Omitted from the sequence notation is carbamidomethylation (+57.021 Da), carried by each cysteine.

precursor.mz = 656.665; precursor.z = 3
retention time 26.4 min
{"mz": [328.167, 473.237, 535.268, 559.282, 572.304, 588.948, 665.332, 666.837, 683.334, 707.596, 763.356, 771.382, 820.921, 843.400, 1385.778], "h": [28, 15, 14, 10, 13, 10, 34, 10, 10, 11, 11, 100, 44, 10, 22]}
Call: NNVVPDHNQHIQVYYK, probability 0.90
Modified residues: none
Molecular formula: C88H130N26O26
Share of listed intensity explained: 71%
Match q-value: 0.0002
Observed mass: 1966.973 Da
Order not shown by the fragments: N1-V3, P5-D6, H7-Q12, Y14-K16
Marked peaks: 328.167 [b3+] | 473.237 [y3+] | 572.304 [y4+] | 665.332 [y10++] | 683.334 [y5-NH3+] | 771.382 [y12++] | 820.921 [y13++]

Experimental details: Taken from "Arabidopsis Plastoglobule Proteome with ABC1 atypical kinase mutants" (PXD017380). The sample was prepared from Arabidopsis thaliana. Recorded for this sample: strain: Col-0; time: 2.5 weeks growth; medium: soil, 16 hour photoperiod. Protease: trypsin. Instrument | Q Exactive.